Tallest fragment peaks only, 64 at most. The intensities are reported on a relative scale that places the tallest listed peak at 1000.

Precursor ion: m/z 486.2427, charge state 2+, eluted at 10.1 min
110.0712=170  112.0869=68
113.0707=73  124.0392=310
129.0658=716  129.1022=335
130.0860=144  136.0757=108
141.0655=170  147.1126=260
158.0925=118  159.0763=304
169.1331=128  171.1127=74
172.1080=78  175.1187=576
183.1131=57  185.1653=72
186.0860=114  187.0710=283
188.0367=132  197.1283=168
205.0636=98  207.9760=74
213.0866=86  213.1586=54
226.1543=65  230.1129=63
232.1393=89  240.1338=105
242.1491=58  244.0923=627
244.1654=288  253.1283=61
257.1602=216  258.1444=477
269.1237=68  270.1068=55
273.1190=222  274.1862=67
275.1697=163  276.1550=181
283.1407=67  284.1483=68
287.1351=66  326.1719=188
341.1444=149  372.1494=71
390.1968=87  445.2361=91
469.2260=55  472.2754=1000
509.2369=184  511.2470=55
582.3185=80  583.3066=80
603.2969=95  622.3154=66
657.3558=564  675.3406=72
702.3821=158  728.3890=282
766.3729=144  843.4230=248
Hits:
* GADAGQPVEK (confidence 99%)
Modifications: none
Molecular formula: C40H66N12O16
Precursor mass error: -1.2 ppm
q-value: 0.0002
Order not fixed by the main ion series: G1-A2, P7-V8
Interpreted peaks:
| m/z | ion |
|---|---|
| 129.0658 | b2 |
| 129.1022 | y1-H2O |
| 130.0860 | y1-NH3 |
| 147.1126 | y1 |
| 158.0925 | internal GQ-CO |
| 159.0763 | internal AD-CO |
| 169.1331 | internal PV-CO |
| 186.0860 | internal GQ |
| 187.0710 | internal AD |
| 197.1283 | internal PV |
| 244.0923 | b3 |
| 258.1444 | y2-H2O |
| 276.1550 | y2 |
| 283.1407 | internal GQP |
| 326.1719 | internal PVE |
| 372.1494 | b5 |
| 472.2754 | y4 |
| 582.3185 | y5-H2O |
| 583.3066 | y5-NH3 |
| 657.3558 | y6 |
| 728.3890 | y7 |
| 843.4230 | y8 |

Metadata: Digested with trypsin. Note that the data were acquired on Q Exactive with HCD fragmentation.